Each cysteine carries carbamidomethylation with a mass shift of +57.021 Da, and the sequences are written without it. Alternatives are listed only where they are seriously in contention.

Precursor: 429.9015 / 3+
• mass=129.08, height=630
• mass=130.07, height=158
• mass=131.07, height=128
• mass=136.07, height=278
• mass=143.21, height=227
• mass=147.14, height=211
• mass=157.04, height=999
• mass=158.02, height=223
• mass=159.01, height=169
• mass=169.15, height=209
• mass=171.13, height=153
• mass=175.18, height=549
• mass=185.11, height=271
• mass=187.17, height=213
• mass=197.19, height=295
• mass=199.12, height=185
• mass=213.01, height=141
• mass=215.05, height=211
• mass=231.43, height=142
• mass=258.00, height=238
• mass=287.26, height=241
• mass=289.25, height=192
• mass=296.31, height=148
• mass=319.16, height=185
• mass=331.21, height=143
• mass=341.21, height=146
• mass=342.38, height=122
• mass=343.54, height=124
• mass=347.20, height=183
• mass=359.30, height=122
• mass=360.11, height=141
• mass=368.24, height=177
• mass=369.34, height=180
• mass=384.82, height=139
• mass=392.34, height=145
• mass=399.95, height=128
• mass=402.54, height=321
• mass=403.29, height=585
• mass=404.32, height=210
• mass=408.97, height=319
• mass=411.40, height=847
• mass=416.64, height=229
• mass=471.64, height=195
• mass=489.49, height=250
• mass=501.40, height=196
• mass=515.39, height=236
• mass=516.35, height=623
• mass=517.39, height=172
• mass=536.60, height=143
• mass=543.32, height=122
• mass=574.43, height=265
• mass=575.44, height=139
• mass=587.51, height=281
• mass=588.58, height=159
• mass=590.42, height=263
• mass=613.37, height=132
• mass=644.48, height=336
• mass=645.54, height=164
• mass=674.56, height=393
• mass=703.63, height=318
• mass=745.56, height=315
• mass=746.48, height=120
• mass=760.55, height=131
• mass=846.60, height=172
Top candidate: AIAGETASAIVER (0.99)
Mods: none | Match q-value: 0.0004 | From protein: ATP synthase subunit b 2 (atpF2, A9VYW8) | Species: Methylorubrum extorquens | Residues whose order the peaks leave open: A1-I2, A3-E5, V11-E12
Fragment ions:
• mass=129.08, height=630 "unknown"
• mass=130.07, height=158 "unknown"
• mass=131.07, height=128 "unknown"
• mass=136.07, height=278 "unknown"
• mass=143.21, height=227 "unknown"
• mass=147.14, height=211 "unknown"
• mass=157.04, height=999 "a2 or y1-H2O"
• mass=158.02, height=223 "unknown"
• mass=159.01, height=169 "unknown"
• mass=169.15, height=209 "unknown"
• mass=171.13, height=153 "unknown"
• mass=175.18, height=549 "y1"
• mass=185.11, height=271 "b2"
• mass=187.17, height=213 "unknown"
• mass=197.19, height=295 "unknown"
• mass=199.12, height=185 "unknown"
• mass=213.01, height=141 "unknown"
• mass=215.05, height=211 "unknown"
• mass=231.43, height=142 "unknown"
• mass=258.00, height=238 "unknown"
• mass=287.26, height=241 "unknown"
• mass=289.25, height=192 "unknown"
• mass=296.31, height=148 "unknown"
• mass=319.16, height=185 "unknown"
• mass=331.21, height=143 "unknown"
• mass=341.21, height=146 "unknown"
• mass=342.38, height=122 "unknown"
• mass=343.54, height=124 "unknown"
• mass=347.20, height=183 "unknown"
• mass=359.30, height=122 "unknown"
• mass=360.11, height=141 "unknown"
• mass=368.24, height=177 "unknown"
• mass=369.34, height=180 "unknown"
• mass=384.82, height=139 "unknown"
• mass=392.34, height=145 "unknown"
• mass=399.95, height=128 "unknown"
• mass=402.54, height=321 "unknown"
• mass=403.29, height=585 "y3"
• mass=404.32, height=210 "y3+i"
• mass=408.97, height=319 "unknown"
• mass=411.40, height=847 "unknown"
• mass=416.64, height=229 "unknown"
• mass=471.64, height=195 "unknown"
• mass=489.49, height=250 "unknown"
• mass=501.40, height=196 "unknown"
• mass=515.39, height=236 "unknown"
• mass=516.35, height=623 "y4"
• mass=517.39, height=172 "y4+i"
• mass=536.60, height=143 "unknown"
• mass=543.32, height=122 "b6"
• mass=574.43, height=265 "unknown"
• mass=575.44, height=139 "unknown"
• mass=587.51, height=281 "y5"
• mass=588.58, height=159 "unknown"
• mass=590.42, height=263 "unknown"
• mass=613.37, height=132 "unknown"
• mass=644.48, height=336 "unknown"
• mass=645.54, height=164 "unknown"
• mass=674.56, height=393 "y6"
• mass=703.63, height=318 "unknown"
• mass=745.56, height=315 "y7"
• mass=746.48, height=120 "y7+i"
• mass=760.55, height=131 "unknown"
• mass=846.60, height=172 "y8"

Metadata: The origin of the sample is Methylorubrum extorquens PA1. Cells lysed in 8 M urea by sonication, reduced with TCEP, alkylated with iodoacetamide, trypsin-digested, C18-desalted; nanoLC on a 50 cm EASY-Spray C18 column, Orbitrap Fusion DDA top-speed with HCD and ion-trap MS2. Conditions of this sample: strain: PA1; material: bacterial cells. Digestion enzyme: trypsin. How were the spectra acquired? On Orbitrap Fusion, using HCD. MS2 resolution: low (0.5 m/z tolerance).